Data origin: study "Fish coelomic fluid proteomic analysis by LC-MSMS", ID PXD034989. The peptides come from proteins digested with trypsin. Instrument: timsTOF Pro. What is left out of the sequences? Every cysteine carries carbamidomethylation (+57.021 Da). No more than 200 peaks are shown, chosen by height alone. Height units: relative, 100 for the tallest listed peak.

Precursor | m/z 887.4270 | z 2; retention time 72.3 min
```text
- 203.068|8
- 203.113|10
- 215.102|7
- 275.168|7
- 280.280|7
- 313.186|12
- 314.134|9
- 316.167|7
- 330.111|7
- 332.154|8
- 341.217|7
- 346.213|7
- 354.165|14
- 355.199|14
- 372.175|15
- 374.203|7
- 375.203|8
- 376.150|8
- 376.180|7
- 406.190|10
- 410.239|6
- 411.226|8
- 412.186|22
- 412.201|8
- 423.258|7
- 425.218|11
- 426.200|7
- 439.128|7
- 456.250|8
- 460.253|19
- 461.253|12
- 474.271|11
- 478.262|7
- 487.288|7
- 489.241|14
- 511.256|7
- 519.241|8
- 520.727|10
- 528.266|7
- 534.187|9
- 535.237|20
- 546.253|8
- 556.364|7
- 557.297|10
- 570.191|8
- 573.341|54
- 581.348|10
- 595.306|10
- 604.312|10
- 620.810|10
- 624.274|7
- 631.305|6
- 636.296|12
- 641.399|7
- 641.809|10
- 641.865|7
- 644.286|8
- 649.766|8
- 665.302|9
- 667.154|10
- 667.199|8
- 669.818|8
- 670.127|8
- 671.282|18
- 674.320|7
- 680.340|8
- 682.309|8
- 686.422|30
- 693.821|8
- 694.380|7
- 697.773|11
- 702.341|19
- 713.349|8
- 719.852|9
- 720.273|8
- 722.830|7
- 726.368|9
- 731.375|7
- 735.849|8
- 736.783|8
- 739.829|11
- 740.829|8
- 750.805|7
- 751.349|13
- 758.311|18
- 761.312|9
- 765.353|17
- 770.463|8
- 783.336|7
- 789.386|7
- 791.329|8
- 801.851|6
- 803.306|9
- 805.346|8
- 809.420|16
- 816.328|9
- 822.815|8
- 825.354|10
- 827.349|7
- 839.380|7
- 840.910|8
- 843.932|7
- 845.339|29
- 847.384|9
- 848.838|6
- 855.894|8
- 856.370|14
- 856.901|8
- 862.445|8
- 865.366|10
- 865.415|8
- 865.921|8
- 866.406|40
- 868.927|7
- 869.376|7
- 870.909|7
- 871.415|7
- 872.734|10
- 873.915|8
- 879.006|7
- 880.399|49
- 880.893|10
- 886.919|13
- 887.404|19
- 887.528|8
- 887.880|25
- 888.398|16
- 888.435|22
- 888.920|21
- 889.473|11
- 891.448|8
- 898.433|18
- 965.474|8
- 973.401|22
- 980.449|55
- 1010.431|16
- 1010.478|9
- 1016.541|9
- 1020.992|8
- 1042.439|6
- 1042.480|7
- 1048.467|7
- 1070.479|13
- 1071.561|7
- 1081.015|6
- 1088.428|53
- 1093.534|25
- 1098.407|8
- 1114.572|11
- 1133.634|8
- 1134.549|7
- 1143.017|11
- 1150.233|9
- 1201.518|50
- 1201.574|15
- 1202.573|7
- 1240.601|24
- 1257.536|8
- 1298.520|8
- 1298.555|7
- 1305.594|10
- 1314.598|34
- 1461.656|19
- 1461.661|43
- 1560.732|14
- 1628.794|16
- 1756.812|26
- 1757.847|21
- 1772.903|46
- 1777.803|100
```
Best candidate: NVVFIIDQSSSMYDR
Confidence: near certain
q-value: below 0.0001
Precursor neutral mass: 1772.839 Da
Fragment matches: 671.282 -> y5; 758.311 -> y6; 845.339 -> y7; 973.401 -> y8; 1088.428 -> y9; 1201.518 -> y10; 1314.598 -> y11; 1461.661 -> y12; 1560.732 -> y13; 313.186 -> b3; 460.253 -> b4; 573.341 -> b5; 686.422 -> b6; 1016.541 -> b9; 722.830 -> y12-NH3++; 346.213 -> VVF internal; 461.253 -> b4 iso1
Probable second peptide in the scan: EEIYFLNTNNAFSGR [z=2] - 372.175 -> b3; 535.237 -> b4; 682.309 -> b5; 866.406 -> y8; 980.449 -> y9; 1010.478 -> b8; 1093.534 -> y10; 1240.601 -> y11